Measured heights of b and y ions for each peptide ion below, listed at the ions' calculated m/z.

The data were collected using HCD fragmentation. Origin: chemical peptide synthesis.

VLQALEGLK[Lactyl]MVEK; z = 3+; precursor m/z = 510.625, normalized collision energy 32
(147.113 47)(y1) (213.160 32)(b2)
(253.636 2)(y4++) (276.155 33)(y2)
(341.218 39)(b3) (353.694 16)(y5++)
(375.224 35)(y3) (410.236 5)(y6++)
(412.255 40)(b4) (438.747 3)(y7++)
(503.268 3)(y8++) (506.264 65)(y4)
(512.805 2)(b9++) (525.340 15)(b5)
(559.810 1)(y9++) (595.328 3)(y10++)
(654.382 6)(b6) (659.358 1)(y11++)
(706.380 100)(y5) (711.404 9)(b7)
(819.464 8)(y6) (824.488 6)(b8)
(876.486 41)(y7) (1005.529 11)(y8)
(1024.604 2)(b9) (1118.613 5)(y9)
(1155.644 1)(b10) (1189.650 2)(y10)

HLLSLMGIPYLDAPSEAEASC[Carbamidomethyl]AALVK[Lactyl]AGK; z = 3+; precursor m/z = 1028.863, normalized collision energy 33
(147.113 8)(y1) (204.134 16)(y2)
(251.150 11)(b2) (275.171 23)(y3)
(364.234 7)(b3) (433.252 5)(b8++)
(451.266 5)(b4) (475.287 48)(y4)
(481.778 5)(b9++) (564.350 9)(b5)
(574.356 24)(y5) (687.440 15)(y6)
(695.391 9)(b6) (752.412 43)(b7)
(758.477 17)(y7) (829.514 17)(y8)
(865.496 100)(b8) (1125.613 9)(b10)
(1238.697 6)(b11) (1353.724 10)(b12)
(1424.761 22)(b13)

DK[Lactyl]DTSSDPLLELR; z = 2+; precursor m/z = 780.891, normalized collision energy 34
(175.119 27)(y1) (288.203 22)(y2)
(316.150 32)(b2) (417.246 11)(y3)
(431.177 17)(b3) (530.330 6)(y4)
(532.225 5)(b4) (740.466 100)(y6)
(855.493 9)(y7) (942.525 13)(y8)
(1029.557 34)(y9) (1130.605 30)(y10)
(1245.632 49)(y11)

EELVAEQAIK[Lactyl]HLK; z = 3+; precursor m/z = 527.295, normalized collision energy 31
(147.113 36)(y1) (199.132 1)(y3++)
(259.092 31)(b2) (260.197 17)(y2)
(355.732 4)(y5++) (372.177 13)(b3)
(391.250 4)(y6++) (397.256 27)(y3)
(455.279 18)(y7++) (471.245 5)(b4)
(519.801 27)(y8++) (542.282 6)(b5)
(555.319 100)(y9++) (597.372 47)(y4)
(604.854 34)(y10++) (660.843 1)(b11++)
(661.396 21)(y11++) (671.325 2)(b6)
(710.456 42)(y5) (717.385 2)(b12++)
(725.917 1)(y12++) (781.493 49)(y6)
(799.383 1)(b7) (870.420 1)(b8)
(909.552 22)(y7) (983.504 1)(b9)
(1038.594 11)(y8) (1109.631 14)(y9)

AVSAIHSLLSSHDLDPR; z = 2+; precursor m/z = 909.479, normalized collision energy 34
(171.113 3)(b2) (175.119 10)(y1)
(258.145 3)(b3) (272.172 100)(y2)
(329.182 5)(b4) (442.266 2)(b5)
(500.283 1)(y4) (579.325 5)(b6)
(615.310 1)(y5) (666.357 5)(b7)
(688.849 2)(y12++) (779.441 5)(b8)
(839.401 1)(y7) (892.525 3)(b9)
(926.433 5)(y8) (979.557 1)(b10)
(1039.517 5)(y9) (1066.589 1)(b11)
(1152.601 2)(y10) (1239.633 9)(y11)
(1318.675 2)(b13) (1376.692 9)(y12)
(1546.786 18)(b15)

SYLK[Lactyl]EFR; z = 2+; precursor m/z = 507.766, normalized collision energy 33
(175.119 19)(y1) (251.103 25)(b2)
(322.187 23)(y2) (326.177 3)(y4++)
(364.187 1)(b3) (382.719 10)(y5++)
(451.230 26)(y3) (464.250 1)(y6++)
(651.346 71)(y4) (764.430 100)(y5)
(927.493 3)(y6)

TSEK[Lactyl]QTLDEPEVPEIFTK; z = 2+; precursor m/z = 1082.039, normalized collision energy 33
(147.113 8)(y1) (248.160 9)(y2)
(318.130 3)(b3) (395.229 24)(y3)
(508.313 13)(y4) (518.246 16)(b4)
(646.304 6)(b5) (734.408 100)(y6)
(747.352 5)(b6) (833.477 8)(y7)
(860.436 2)(b7) (1059.572 39)(y9)
(1104.505 2)(b9) (1188.615 12)(y10)
(1303.642 17)(y11) (1416.726 8)(y12)
(1517.773 11)(y13) (1645.832 3)(y14)

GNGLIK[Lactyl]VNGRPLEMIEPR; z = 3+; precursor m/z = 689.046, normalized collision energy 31
(172.072 21)(b2) (175.119 24)(y1)
(229.093 47)(b3) (272.172 65)(y2)
(342.177 28)(b4) (401.214 7)(y3)
(444.236 2)(y7++) (455.261 2)(b5)
(492.763 1)(y8++) (570.813 4)(y9++)
(599.324 18)(y10++) (655.377 2)(b6)
(656.346 35)(y11++) (705.880 58)(y12++)
(710.899 1)(b13++) (754.446 1)(b7)
(774.381 3)(y6) (805.938 100)(y13++)
(862.480 72)(y14++) (868.489 7)(b8)
(887.466 2)(y7) (919.022 5)(y15++)
(947.533 16)(y16++) (984.518 11)(y8)
(1081.611 1)(b10) (1178.664 1)(b11)
(1311.684 1)(y11)

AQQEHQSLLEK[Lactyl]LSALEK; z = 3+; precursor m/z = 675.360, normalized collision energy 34
(147.113 49)(y1) (200.103 26)(b2)
(276.155 23)(y2) (389.239 19)(y3)
(430.758 11)(y7++) (460.277 19)(y4)
(547.309 100)(y5) (594.263 11)(b5)
(660.393 83)(y6) (682.844 12)(b11++)
(722.322 23)(b6) (809.354 29)(b7)
(860.509 68)(y7) (922.438 71)(b8)
(989.551 76)(y8) (1035.522 40)(b9)
(1102.635 47)(y9) (1164.564 30)(b10)

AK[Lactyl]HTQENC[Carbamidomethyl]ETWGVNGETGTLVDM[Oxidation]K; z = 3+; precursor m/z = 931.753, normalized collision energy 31
(147.113 34)(y1) (272.160 38)(b2)
(294.148 78)(y2) (311.167 3)(y5++)
(409.175 100)(y3) (409.219 20)(b3)
(441.209 4)(b7++) (505.247 3)(y9++)
(508.244 50)(y4) (510.267 23)(b4)
(585.746 1)(b9++) (621.328 21)(y5)
(636.270 3)(b10++) (638.326 24)(b5)
(640.314 3)(y12++) (722.375 16)(y6)
(761.864 9)(y14++) (767.368 22)(b6)
(779.397 63)(y7) (807.354 14)(b13++)
(812.388 9)(y15++) (880.444 78)(y8)
(881.411 92)(b7) (1009.487 17)(y9)
(1066.509 43)(y10) (1180.551 78)(y11)
(1193.020 5)(y21++) (1193.042 5)(b21++)
(1279.620 10)(y12) (1336.641 18)(y13)
(1522.721 13)(y14)